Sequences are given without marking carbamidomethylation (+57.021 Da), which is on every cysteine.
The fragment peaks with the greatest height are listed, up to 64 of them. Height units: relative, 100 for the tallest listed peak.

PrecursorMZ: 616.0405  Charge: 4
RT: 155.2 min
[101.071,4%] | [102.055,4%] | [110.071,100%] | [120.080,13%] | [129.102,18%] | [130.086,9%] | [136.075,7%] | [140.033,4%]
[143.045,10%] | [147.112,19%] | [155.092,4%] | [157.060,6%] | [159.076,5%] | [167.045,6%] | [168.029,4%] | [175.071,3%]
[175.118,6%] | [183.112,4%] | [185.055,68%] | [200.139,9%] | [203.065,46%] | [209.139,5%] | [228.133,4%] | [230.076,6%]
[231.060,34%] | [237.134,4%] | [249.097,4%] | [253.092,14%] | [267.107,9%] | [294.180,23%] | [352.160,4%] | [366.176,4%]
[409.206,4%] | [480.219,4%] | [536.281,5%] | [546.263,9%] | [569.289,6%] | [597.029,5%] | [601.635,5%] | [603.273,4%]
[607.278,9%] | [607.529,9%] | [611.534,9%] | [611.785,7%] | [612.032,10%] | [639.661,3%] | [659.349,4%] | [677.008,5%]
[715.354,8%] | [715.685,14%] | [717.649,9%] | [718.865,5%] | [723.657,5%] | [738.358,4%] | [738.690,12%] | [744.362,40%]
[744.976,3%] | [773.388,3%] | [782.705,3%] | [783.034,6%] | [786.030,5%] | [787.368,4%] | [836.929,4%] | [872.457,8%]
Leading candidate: DDSDNLEHVDLAHQVNIHDFK
Conf.: 99%
Elemental formula: C105H157N31O38
Theoretical neutral mass: 2460.1306 Da
Cleavages seen: 14 of 20
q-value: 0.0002
Protein match: Fatty acid synthase (Bm2014, A0A4E9F532)
Residues the ladder does not order: N5-E7, H8-V9, D10-A12, H13-Q14
Matched peaks:
imm. Q	101.071
imm. E	102.055
imm. H	110.071
imm. F	120.080
y1-H2O	129.102
y1-NH3	130.086
y1	147.112
int NL-CO	200.139
a2	203.065
int HV-CO	209.139
int NL	228.133
int DN	230.076
b2	231.060
int HV	237.134
int EH-H2O	249.097
int HD	253.092
int EH	267.107
y2	294.180
int HVD	352.160
int EHV	366.176
y3	409.206
int NIHD	480.219
y4	546.263
y9 2+	569.289
parent-H2O 4+	611.534
parent-NH3 4+	611.785
parent-NH3 4+ isotope	612.032
y5	659.349
y17 3+	677.008
y18 3+	715.354
y18 3+ isotope	715.685
y12 2+	718.865
y19 3+	744.362
y6	773.388
y20 3+	782.705
y20 3+ isotope	783.034
y14 2+	836.929
y7	872.457

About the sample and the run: Sample species: Brugia malayi. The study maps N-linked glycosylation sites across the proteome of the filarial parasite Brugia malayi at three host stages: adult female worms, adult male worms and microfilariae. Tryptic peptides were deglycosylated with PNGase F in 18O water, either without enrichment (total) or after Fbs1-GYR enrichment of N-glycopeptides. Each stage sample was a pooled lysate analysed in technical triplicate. Conditions of this sample: material: whole worms; time: adult male; treatment: PNGase F deglycosylation in 18O water; extract: total tryptic peptides (no enrichment). Proteins were subjected to digestion with trypsin. Mass spectrometer: Q Exactive.